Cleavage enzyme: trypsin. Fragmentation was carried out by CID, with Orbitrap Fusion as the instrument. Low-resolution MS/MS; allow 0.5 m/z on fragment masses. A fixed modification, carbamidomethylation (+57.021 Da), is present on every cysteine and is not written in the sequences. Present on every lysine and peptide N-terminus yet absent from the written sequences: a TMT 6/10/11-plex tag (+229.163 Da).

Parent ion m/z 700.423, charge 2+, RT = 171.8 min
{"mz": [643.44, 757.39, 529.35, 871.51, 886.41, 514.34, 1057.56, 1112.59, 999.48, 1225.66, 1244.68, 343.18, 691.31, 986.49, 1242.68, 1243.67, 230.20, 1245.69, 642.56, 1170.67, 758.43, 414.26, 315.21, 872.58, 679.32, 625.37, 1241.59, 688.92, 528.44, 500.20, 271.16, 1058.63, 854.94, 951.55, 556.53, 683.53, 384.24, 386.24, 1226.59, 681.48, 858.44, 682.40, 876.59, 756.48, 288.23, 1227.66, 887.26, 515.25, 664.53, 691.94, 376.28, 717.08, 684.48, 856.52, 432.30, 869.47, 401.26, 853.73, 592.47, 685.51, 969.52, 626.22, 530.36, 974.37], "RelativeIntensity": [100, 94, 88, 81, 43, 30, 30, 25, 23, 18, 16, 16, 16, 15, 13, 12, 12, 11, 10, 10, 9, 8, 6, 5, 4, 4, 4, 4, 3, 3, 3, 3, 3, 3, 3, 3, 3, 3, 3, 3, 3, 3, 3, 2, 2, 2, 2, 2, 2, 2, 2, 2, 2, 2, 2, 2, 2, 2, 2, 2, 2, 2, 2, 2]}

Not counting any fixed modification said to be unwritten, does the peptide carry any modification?
No, none to report.

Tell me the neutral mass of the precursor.
The expression (m/z − 1.00728) × 2 evaluates to 1398.831 Da.

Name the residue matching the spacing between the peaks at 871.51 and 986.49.
Subtraction gives 114.98, which matches the residue mass of aspartate (D) (115.03).

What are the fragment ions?
288.23 = y2, 401.26 = y3, 514.34 = y4, 643.44 = y5, 758.43 = y6, 871.51 = y7, 986.49 = y8, 1057.56 = y9, 343.18 = b1, 414.26 = b2, 642.56 = b4, 757.39 = b5, 886.41 = b6, 999.48 = b7, 1112.59 = b8, 1225.66 = b9, 271.16 = y2-NH3, 384.24 = y3-NH3, 315.21 = a1, 386.24 = a2, 858.44 = a6, 529.35 = b3 or y9^2, 691.31 = parent-H2O^2, 515.25 = y4+i, 872.58 = y7+i, 887.26 = b6+i, 1058.63 = y9+i, 1226.59 = b9+i

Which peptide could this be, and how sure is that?
LADLDELLIR
Conf.: 0.99